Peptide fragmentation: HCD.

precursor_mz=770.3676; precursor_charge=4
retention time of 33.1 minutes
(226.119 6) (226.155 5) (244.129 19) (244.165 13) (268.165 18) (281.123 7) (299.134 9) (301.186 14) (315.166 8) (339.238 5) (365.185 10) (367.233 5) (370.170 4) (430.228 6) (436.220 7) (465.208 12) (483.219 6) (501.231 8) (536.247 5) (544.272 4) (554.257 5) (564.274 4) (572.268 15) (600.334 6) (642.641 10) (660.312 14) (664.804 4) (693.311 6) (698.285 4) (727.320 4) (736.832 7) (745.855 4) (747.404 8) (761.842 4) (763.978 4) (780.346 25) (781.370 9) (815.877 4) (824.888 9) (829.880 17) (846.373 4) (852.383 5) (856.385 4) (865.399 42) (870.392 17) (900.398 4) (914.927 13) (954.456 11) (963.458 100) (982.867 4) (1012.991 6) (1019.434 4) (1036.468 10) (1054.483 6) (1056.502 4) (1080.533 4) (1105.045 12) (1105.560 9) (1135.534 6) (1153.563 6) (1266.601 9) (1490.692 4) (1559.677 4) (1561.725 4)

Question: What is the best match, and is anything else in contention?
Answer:
#1 SGVAGEAPSNPSVPVAVSSGPGRGDADSHASMK (99%)

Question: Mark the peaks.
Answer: y3 at 365.185; y4 at 436.220; y6 at 660.312; y8 at 846.373; y13++ at 664.804; y14++ at 693.311; y15++ at 736.832; y16 at 1559.677; y16++ at 780.346; y17++ at 829.880; y18++ at 865.399; y19++ at 914.927; y20++ at 963.458; y20+++ at 642.641; y21++ at 1012.991; y22++ at 1056.502; y23++ at 1105.045; b3 at 244.129; b4 at 315.166; b6 at 501.231; b7 at 572.268; b10 at 870.392; b12 at 1054.483; y18-H2O++ at 856.385; y20-H2O++ at 954.456; b3-H2O at 226.119; b6-H2O at 483.219; b7-H2O at 554.257; b10-H2O at 852.383; b12-H2O at 1036.468; b13-H2O at 1135.534; a7 at 544.272; int(PVA) at 268.165; int(PSN-H2O) at 281.123; int(PSN) at 299.134; int(VPVA) at 367.233; int(APSN) at 370.170

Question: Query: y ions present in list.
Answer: y3, y4, y6, y8, y13, y14, y15, y16, y17, y18, y19, y20, y21, y22 and y23.

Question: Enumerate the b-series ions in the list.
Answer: b3, b4, b6, b7, b10 and b12.